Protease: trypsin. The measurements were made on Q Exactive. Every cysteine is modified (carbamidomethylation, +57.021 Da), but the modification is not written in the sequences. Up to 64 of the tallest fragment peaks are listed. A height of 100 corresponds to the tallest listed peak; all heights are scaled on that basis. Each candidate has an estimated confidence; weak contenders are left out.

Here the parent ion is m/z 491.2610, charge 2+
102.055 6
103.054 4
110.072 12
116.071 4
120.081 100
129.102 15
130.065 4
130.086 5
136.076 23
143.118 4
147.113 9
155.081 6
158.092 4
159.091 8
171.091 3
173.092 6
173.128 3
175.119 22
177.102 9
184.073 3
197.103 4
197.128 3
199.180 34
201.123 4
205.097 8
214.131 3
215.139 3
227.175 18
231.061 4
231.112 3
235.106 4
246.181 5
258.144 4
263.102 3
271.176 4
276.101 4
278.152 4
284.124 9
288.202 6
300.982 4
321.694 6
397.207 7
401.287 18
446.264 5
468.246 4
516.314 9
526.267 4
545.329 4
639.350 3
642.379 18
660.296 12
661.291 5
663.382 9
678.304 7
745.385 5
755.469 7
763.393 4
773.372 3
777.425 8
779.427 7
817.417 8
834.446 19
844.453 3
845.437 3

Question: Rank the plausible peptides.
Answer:
1. FGNFDILR | high

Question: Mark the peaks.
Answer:
120.081 immonium F
175.119 y1
834.446 y7
401.287 y3
516.314 y4
663.382 y5
177.102 a2
205.097 b2
817.417 y7-NH3
777.425 y6
288.202 y2
158.092 y1-NH3
271.176 y2-NH3

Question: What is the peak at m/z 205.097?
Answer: What appears at m/z 205.097 is b2, namely the first 2 residues (FG), charge 1+.